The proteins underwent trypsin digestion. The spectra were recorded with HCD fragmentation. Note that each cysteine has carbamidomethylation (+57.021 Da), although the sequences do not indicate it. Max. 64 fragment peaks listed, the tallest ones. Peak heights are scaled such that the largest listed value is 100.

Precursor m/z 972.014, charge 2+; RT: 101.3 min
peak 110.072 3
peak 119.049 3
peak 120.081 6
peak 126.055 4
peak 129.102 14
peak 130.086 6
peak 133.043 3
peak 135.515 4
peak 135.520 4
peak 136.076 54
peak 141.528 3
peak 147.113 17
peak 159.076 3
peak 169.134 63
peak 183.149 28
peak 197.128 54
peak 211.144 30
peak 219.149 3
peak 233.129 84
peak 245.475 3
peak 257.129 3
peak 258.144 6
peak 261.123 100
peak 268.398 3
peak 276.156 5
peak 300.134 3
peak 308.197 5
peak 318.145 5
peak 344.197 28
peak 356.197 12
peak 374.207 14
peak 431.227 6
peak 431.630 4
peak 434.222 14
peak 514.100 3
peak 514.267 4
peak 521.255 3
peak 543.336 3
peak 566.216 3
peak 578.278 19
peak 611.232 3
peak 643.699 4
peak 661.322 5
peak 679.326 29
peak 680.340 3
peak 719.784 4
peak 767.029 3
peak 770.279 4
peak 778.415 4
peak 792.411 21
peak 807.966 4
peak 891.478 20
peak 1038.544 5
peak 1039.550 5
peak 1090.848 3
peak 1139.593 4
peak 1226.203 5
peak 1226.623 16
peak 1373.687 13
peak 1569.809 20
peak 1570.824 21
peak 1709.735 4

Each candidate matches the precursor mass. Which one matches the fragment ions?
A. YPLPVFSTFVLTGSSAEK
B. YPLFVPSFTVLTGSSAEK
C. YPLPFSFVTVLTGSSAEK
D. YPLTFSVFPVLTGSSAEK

Result: A, YPLPVFSTFVLTGSSAEK.

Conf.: 0.99
Fragment assignments: 147.11 y1, 276.16 y2, 434.22 y4, 521.26 y5, 578.28 y6, 679.33 y7, 792.41 y8, 891.48 y9, 1038.54 y10, 1139.59 y11, 1226.62 y12, 1373.69 y13, 1569.81 y15, 261.12 b2, 374.21 b3, 129.10 y1-H2O, 130.09 y1-NH3, 258.14 y2-H2O, 356.20 b3-H2O, 233.13 a2, 159.08 int. TG, 169.13 int. PV-CO, 183.15 int. PL-CO, 197.13 int. PV, 211.14 int. PL, 308.20 int. PLP, 344.20 int. PVF, 431.23 int. PVFS, 120.08 imm F, 136.08 imm Y, 1039.55 y10 iso1, 1570.82 y15 iso1